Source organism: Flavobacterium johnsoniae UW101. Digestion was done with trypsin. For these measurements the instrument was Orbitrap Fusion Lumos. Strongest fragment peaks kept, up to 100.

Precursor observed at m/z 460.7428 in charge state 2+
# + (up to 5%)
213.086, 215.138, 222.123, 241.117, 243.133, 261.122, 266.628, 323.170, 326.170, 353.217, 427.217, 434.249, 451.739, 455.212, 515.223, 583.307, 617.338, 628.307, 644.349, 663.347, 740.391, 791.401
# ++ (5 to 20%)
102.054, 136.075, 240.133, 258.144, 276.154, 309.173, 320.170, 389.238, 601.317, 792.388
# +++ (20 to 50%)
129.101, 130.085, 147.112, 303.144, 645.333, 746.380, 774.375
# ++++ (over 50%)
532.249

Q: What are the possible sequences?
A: YRPDLEK (high, 98%)

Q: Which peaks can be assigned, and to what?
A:
ion	m/z
y1	147.112
y2	276.154
y3	389.238
y5	601.317
b2	320.170
b4	532.249
b4 2+	266.628
b5	645.333
b5 2+	323.170
b6	774.375
y1-H2O	129.101
y1-NH3	130.085
y2-H2O	258.144
y5-H2O	583.307
y6-NH3	740.391
b2-NH3	303.144
b4-NH3	515.223
b5-NH3	628.307
a5	617.338
a6	746.380
p-H2O 2+	451.739
int. PD	213.086
int. LE-CO	215.138
int. LE	243.133
int. PDL	326.170
int. PDLE	455.212
Imm-E	102.054
Imm-Y	136.075

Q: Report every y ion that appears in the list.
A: y1, y2, y3 and y5.

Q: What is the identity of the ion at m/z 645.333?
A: That peak, m/z 645.333, is b5: the first 5 residues (YRPDL), charge 1+.

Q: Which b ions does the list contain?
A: b2, b4, b5 and b6.